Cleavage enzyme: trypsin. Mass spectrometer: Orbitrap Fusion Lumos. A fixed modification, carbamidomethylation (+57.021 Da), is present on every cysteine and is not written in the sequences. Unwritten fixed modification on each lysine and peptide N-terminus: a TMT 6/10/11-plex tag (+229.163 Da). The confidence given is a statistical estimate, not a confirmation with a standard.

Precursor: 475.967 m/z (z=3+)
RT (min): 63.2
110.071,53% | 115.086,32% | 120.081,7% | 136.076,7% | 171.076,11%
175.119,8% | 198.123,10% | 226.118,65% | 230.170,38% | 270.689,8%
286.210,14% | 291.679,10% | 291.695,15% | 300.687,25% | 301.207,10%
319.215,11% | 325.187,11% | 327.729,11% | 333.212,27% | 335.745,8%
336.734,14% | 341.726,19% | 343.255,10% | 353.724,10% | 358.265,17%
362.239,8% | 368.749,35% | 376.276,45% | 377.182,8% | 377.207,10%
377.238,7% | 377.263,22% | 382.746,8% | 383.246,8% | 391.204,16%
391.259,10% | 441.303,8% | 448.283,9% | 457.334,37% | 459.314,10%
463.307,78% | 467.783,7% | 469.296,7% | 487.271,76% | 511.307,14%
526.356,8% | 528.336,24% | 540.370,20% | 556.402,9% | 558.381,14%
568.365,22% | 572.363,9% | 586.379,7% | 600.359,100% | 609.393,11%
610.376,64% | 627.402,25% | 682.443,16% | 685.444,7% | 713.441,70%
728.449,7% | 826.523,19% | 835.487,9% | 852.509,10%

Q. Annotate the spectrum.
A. 600.36 -> b4, 463.31 -> y2, 487.27 -> b3, 713.44 -> b5, 110.07 -> imm(H), 376.28 -> y1, 230.17 -> intact tag, 300.69 -> y3^2+, 826.52 -> b6, 358.27 -> y1-H2O, 301.21 -> b1, 291.68 -> y3-H2O^2+, 572.36 -> a4, 685.44 -> a5

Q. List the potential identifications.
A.
1. AADLLLHSK (0.99)

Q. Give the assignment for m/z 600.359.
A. Peak at m/z 600.359, assigned b4: the first 4 residues (AADL), charge 1+.

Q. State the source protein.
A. Sortilin-related receptor (SORL1, A0ABI7ZWA0), residues 203 to 211.

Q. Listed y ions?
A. y1, y2 and y3.